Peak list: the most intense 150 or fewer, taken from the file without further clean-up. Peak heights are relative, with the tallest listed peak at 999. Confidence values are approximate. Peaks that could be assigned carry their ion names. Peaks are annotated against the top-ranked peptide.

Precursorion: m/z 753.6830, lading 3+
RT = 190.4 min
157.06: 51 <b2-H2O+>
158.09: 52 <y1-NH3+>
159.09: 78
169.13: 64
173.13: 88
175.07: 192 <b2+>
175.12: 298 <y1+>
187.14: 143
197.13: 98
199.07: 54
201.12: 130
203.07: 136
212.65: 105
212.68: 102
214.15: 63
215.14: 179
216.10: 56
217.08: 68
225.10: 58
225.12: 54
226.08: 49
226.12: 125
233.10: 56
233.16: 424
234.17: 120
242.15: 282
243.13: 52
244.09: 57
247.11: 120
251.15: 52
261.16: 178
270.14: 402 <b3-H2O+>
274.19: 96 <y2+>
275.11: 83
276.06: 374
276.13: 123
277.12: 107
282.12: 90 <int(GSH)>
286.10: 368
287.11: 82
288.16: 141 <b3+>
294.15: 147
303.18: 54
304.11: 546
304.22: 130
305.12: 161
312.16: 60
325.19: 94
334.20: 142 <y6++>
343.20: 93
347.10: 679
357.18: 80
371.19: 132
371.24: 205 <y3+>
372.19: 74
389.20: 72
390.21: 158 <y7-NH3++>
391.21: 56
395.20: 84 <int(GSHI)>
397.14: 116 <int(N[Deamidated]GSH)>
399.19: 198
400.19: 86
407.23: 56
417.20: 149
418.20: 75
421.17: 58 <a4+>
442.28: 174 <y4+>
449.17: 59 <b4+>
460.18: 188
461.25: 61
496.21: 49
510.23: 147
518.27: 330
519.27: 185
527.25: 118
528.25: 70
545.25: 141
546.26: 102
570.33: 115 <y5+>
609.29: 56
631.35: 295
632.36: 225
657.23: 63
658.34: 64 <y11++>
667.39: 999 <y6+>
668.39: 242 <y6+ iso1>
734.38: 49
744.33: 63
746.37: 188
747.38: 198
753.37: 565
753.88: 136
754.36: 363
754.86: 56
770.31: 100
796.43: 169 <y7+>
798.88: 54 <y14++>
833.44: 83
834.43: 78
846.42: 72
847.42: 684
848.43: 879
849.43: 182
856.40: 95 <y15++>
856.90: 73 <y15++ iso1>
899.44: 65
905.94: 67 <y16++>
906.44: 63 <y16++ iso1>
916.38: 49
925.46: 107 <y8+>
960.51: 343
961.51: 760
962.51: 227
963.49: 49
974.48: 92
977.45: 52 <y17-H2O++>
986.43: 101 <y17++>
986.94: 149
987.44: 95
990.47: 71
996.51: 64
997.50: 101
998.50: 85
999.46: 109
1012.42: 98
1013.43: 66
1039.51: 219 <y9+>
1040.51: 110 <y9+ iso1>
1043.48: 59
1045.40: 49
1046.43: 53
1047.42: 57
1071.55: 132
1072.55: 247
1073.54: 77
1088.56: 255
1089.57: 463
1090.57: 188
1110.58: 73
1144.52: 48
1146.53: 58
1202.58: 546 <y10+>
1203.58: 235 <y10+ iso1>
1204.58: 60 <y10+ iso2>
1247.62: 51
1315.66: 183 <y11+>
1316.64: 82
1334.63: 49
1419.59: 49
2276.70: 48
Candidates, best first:
1) SSLC[Carboxymethyl]VN[Deamidated]GSHIYNEEPQAPVR, 90%
Molecular formula: C95H147N27O35S; Monoisotopic mass: 2258.0274 Da; Cleavages seen: 16 of 19; Source protein: Rab11 family-interacting protein 5 (RAB11FIP5, A0A2R8PJW7); Species: Callithrix jacchus; Neutral mass: 2258.027 Da; Residues the ladder does not order: G7-H9

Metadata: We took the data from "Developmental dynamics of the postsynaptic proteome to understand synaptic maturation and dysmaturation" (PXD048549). Organisms in this study: Callithrix jacchus and Mus musculus. Sample details: health: normal; time: adult; extract: postsynaptic density fraction. Protein cleavage by trypsin. Acquired on Q Exactive HF-X with HCD.